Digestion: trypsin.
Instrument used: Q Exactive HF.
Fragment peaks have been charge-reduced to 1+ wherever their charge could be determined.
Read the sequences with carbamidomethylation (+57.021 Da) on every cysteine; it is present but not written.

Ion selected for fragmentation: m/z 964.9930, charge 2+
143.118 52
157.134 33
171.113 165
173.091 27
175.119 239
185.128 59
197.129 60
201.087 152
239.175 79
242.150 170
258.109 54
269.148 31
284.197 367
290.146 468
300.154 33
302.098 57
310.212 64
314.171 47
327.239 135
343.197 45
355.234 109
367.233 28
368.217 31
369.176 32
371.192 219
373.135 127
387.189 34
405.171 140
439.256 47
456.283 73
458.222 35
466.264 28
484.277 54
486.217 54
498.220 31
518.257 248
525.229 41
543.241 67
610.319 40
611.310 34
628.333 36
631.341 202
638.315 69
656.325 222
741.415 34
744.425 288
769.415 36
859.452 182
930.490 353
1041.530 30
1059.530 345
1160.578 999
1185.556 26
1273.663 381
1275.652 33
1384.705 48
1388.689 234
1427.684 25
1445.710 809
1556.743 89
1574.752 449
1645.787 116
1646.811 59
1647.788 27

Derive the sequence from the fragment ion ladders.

Neutral precursor mass: 1927.971 Da, from m/z 964.9930 at charge 2+.

The y series goes from the C-terminus, and its starting value is water plus a proton (19.018):
y1 175.119: +156.101 = R
y2 290.146: +115.027 = D
y3 405.171: +115.025 = D
y4 518.257: +113.086 = L/I
y5 631.341: +113.084 = L/I
y6 744.425: +113.084 = L/I
y7 859.452: +115.027 = D
y8 930.490: +71.038 = A
y9 1059.530: +129.040 = E
y10 1160.578: +101.048 = T
y11 1273.663: +113.085 = L/I
y12 1388.689: +115.026 = D
y13 1445.710: +57.021 = G
y14 1574.752: +129.042 = E
y15 1645.787: +71.035 = A
The whole peptide (MH+) lies 283.19 above the last y ion, matching a gap (residues unknown)

b series, read from the N-terminus, starting from a proton (1.007):
b2 171.113: +170.106 = possibly A + V, or G + L/I (order not shown)
b3 284.197: +113.084 = L/I
b4 355.234: +71.037 = A
b5 484.277: +129.043 = E
b7 656.325: +172.048 = possibly D + G (order not shown)
b8 769.415: +113.090 = L/I
b ion 1185.556: +416.141 = a gap (residues unknown)

That gives (170.106 Da)LAEGDLTEADLLLDDR; these steps do not settle the rest. Read L as L or I.

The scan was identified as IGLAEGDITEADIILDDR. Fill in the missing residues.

170.106 = IG (calculated 170.106)
Whole peptide: calculated 1927.974 Da, measured 1927.971.

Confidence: 99%
Fragment assignments:
1160.578,y10
1445.710,y13
290.146,y2
1574.752,y14
1273.663,y11
284.197,b3
930.490,y8
1059.530,y9
744.425,y6
518.257,y4
175.119,y1
1388.689,y12
656.325,b7
371.192,internal GLAE
631.341,y5
859.452,y7
242.150,internal GLA
171.113,b2
201.087,internal AE
405.171,y3
327.239,a4
373.135,internal AEGD
1645.787,y15
355.234,b4
1556.743,y14-H2O
456.283,a5
638.315,b7-H2O
185.128,internal LA
302.098,internal EGD
484.277,b5
258.109,internal AEG
143.118,a2
314.171,internal LAE
769.415,b8
628.333,y11-H2O²⁺
741.415,a8
387.189,internal GDIT
157.134,internal LA-CO
300.154,internal ADI
1041.530,y9-H2O
466.264,b5-H2O
173.091,internal AE-CO
1185.556,b12